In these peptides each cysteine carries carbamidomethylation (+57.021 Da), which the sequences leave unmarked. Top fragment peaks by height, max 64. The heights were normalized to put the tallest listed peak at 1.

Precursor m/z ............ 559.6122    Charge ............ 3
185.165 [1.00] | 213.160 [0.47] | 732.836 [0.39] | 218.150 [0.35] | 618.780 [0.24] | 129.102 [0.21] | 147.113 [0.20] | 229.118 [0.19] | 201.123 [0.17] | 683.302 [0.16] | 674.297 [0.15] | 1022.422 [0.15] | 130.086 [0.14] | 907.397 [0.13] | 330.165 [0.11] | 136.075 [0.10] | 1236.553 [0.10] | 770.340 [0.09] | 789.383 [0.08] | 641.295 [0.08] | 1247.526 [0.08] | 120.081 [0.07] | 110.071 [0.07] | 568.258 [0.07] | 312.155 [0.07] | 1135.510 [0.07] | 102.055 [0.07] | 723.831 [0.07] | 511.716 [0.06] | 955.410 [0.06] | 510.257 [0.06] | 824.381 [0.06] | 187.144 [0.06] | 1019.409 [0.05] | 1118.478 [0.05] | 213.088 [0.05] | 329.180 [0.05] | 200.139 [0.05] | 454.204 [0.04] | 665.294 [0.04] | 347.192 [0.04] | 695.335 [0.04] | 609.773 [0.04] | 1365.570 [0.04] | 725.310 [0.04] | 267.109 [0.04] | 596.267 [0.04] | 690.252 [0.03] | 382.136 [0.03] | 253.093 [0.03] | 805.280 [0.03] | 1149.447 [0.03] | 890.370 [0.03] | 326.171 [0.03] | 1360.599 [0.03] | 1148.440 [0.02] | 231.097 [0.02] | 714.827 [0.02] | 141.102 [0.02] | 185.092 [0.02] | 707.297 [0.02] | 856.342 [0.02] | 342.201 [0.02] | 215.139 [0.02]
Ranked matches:
  VLVETLN(deam)HEMYEAK [0.99]
Elemental formula: C74H117N17O25S
Calculated monoisotopic mass: 1675.8127 Da
Mass error: +1.2 ppm
Intensity explained: 86%
Backbone bonds with an ion: 13 of 13
From protein: Amine oxidase [flavin-containing] B (MAOB, P27338)
Position in protein: 245-258
Precursor neutral mass: 1675.815 Da
Interpreted peaks: {"imm(E)": 102.06, "imm(H)": 110.07, "y1-H2O": 129.10, "y1-NH3": 130.09, "imm(Y)": 136.08, "y1": 147.11, "a2": 185.17, "int(TL-CO)": 187.14, "y2-H2O": 200.14, "y2-NH3": 201.12, "int(ET-H2O)": 213.09, "b2": 213.16, "int(TL)": 215.14, "y2": 218.15, "int(VE)": 229.12, "int(ET)": 231.10, "int(N(deam)H)": 253.09, "int(HE)": 267.11, "y3-H2O": 329.18, "y3-NH3": 330.17, "int(LVE)": 342.20, "y3": 347.19, "int(N(deam)HE)": 382.14, "y7²⁺": 454.20, "y4": 510.26, "y8²⁺": 511.72, "y9²⁺": 568.26, "y10-H2O²⁺": 609.77, "y10²⁺": 618.78, "y5": 641.30, "y11-H2O²⁺": 674.30, "y11²⁺": 683.30, "y12-H2O²⁺": 723.83, "y12²⁺": 732.84, "y6": 770.34, "y13²⁺": 789.38, "y7-NH3": 890.37, "y7": 907.40, "y8": 1022.42, "y9-NH3": 1118.48, "y9": 1135.51, "y10": 1236.55}

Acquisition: The sample was taken from Homo sapiens. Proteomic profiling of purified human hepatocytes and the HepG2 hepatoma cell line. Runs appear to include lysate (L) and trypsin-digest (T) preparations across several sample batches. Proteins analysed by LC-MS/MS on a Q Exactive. Fragmented by HCD.